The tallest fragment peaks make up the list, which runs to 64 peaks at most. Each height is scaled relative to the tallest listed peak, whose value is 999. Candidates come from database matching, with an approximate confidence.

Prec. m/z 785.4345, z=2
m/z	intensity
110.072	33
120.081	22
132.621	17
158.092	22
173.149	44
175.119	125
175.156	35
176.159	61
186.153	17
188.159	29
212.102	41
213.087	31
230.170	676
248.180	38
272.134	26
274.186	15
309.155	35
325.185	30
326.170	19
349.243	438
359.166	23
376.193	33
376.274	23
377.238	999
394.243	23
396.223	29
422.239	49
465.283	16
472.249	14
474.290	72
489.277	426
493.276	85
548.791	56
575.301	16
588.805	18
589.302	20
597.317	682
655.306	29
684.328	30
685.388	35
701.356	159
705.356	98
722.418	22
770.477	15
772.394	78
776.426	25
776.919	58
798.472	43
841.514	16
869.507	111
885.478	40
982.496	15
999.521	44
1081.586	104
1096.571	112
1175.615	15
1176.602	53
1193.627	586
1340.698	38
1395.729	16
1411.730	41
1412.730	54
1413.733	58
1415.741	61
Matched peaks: 175.119 (y1), 376.193 (y3), 489.277 (y4), 701.356 (y6), 772.394 (y7), 885.478 (y8), 999.521 (y9), 1096.571 (y10), 548.791 (y10^2), 1193.627 (y11), 597.317 (y11^2), 377.238 (b1), 474.290 (b2), 685.388 (b4), 798.472 (b5), 869.507 (b6), 1081.586 (b8), 158.092 (y1-NH3), 272.134 (y2-NH3), 359.166 (y3-NH3), 472.249 (y4-NH3), 684.328 (y6-NH3), 982.496 (y9-NH3), 1175.615 (y11-H2O), 1176.602 (y11-NH3), 588.805 (y11-NH3^2), 349.243 (a1), 770.477 (a5), 841.514 (a6), 776.426 (p-H2O^2), 776.919 (p-NH3^2), 212.102 (int PN), 213.087 (int PD), 309.155 (int PPN), 325.185 (int PNL), 326.170 (int PDI), 396.223 (int PNLA), 422.239 (int PPNL), 493.276 (int PPNLA), 120.081 (imm(F)), 230.170 (whole tag), 589.302 (y11-NH3^2 iso1)
Likeliest peptide: [TMT6plex]-FPPNLAPDISNR [99%]
Chemical formula: C68[13C]4H113N18[15N]O20
Monoisotopic mass: 1568.8514 Da
Mass error: +2.0 ppm
Intensity explained: 88%
Cleavages seen: 9 of 11
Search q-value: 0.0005
Order not fixed by the main ion series: P7-D8, S10-N11

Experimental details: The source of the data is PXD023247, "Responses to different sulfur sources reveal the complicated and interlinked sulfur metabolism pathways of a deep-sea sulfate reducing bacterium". Sample from Oceanidesulfovibrio marinus. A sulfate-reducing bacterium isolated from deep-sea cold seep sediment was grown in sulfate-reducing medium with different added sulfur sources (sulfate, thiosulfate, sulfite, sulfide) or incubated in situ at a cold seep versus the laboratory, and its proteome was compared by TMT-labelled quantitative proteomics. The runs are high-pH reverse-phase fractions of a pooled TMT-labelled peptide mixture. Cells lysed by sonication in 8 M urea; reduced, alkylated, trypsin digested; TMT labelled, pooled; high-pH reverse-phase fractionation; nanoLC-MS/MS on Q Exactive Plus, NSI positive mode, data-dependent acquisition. The sample: run type: fraction series; strain: CS1; material: cells. The proteins underwent trypsin digestion. Instrument: Q Exactive Plus; fragmentation: HCD.